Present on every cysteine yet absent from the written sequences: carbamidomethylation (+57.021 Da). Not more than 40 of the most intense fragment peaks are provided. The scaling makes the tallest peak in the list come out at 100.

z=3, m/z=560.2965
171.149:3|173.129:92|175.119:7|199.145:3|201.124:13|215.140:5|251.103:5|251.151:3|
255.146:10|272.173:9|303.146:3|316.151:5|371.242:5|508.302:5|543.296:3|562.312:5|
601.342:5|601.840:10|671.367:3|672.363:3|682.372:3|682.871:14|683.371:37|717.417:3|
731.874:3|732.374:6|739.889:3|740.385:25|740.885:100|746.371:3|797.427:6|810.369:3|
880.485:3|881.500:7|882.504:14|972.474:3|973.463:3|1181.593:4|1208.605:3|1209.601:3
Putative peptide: SLDYYRPIYHVPR
Match confidence: secure
Competing matches: -
Molecular formula: C79H115N21O20
Mass error: +2.9 ppm
Backbone bonds with an ion: 8 of 12
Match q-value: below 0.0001
Source protein: Myofilin variant A (778476, A0A8R2C704)
Residues: 103-115
Measured neutral mass: 1677.868 Da
Stretches of unproven order: S1-L2, Y4-R6, P7-I8
Annotation:
173.129,a2
175.119,y1
201.124,b2
255.146,y2-17
272.173,y2
316.151,b3
371.242,y3
508.302,y4
671.367,y5
682.372,y10(2+)
739.889,y11(2+)
881.500,y7

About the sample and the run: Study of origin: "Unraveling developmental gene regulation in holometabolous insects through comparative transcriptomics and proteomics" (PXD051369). Species of origin: Bombyx mori. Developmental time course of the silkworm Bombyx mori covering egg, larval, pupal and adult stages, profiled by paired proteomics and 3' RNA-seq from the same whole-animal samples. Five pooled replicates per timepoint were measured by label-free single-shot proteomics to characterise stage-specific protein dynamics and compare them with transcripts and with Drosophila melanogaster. Sample conditions: material: whole animal; time: pupa, day 3 post-pupation; stage: pupa. Proteins were proteolysed with trypsin. The fragmentation method was HCD, and the measurements were made on Orbitrap Exploris 480.